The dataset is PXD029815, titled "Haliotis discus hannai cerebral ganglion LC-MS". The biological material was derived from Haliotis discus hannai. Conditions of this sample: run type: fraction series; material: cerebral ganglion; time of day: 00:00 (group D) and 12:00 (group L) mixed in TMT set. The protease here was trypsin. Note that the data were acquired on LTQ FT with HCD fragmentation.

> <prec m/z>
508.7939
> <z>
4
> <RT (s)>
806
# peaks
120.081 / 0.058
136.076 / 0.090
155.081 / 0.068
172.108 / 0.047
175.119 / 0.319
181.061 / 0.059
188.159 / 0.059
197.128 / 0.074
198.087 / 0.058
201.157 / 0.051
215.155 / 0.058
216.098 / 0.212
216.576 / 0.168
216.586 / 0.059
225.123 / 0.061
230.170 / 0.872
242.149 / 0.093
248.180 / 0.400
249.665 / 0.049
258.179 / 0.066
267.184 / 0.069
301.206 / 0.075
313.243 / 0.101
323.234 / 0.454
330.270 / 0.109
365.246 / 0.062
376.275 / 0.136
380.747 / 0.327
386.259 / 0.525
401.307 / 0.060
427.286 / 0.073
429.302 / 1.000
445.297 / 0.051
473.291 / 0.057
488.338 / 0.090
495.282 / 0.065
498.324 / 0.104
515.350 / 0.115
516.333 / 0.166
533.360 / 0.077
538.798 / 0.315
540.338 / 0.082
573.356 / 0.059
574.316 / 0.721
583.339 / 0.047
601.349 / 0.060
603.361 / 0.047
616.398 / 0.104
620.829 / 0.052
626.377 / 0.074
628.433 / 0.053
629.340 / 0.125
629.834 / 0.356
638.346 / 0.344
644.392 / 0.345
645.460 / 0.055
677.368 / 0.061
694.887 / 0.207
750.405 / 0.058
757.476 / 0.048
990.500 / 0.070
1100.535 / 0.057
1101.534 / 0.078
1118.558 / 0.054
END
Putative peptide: AK[+229.1629]SQLQASNDDLK[+229.1629]R
Confidence: confident
Other possibilities: none in contention
Calculated mass: 2031.1478 Da
Explained intensity: 70%
Backbone bonds with an ion: 10 of 13
Protein match: Paramyosin (A0A286QYA2)
Protein positions: 226-239
Measured neutral mass: 2031.146 Da
Order not shown by the fragments: A1-K2, N9-D10, L12-K13
Annotation: 429.302 b2; 230.170 intact tag; 574.316 y8(2+); 323.234 y3(2+); 629.834 y9-NH3(2+); 644.392 b4; 638.346 y9(2+); 380.747 y4(2+); 175.119 y1; 538.798 y7(2+); 216.098 internal-SQ; 694.887 y10(2+); 516.333 b3; 629.340 y9-H2O(2+); 515.350 y2-NH3; 616.398 a4; 498.324 b3-H2O; 242.149 internal-QL; 488.338 a3; 626.377 b4-H2O; 427.286 internal-K[+229.1629]S-H2O; 258.179 y2-NH3(2+); 495.282 y6(2+); 401.307 a2; 573.356 internal-K[+229.1629]SQ; 198.087 internal-SQ-H2O; 750.405 y11-NH3(2+); 215.155 b2(2+); 645.460 y3; 628.433 y3-NH3; 445.297 internal-K[+229.1629]S; 249.665 b3-H2O(2+); 757.476 b5